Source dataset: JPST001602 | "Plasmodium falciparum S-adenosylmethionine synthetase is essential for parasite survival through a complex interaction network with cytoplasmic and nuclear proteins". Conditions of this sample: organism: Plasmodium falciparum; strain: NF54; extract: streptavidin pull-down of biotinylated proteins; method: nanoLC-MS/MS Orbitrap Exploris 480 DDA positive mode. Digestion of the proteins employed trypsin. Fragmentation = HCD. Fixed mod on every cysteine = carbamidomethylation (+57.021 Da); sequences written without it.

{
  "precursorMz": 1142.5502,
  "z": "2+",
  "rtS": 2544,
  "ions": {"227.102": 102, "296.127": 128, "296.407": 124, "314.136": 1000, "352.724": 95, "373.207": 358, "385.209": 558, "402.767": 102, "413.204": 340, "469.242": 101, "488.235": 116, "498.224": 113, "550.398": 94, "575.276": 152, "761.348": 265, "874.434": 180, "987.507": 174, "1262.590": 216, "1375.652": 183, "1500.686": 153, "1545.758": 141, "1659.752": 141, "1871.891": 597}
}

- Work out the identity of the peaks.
  373.207 [y3], 488.235 [y4], 575.276 [y5], 761.348 [y6], 874.434 [y7], 987.507 [y8], 1262.590 [y10], 1375.652 [y11], 1545.758 [y13], 1871.891 [y16], 314.136 [b3], 413.204 [b4], 296.127 [b3-H2O], 385.209 [a4], 227.102 [PE internal]

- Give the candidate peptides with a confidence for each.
  PTDVPDNGLLCDLLWSDPEK
Match probability: 0.99
Alternative assignments: none found

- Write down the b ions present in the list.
  b3 and b4.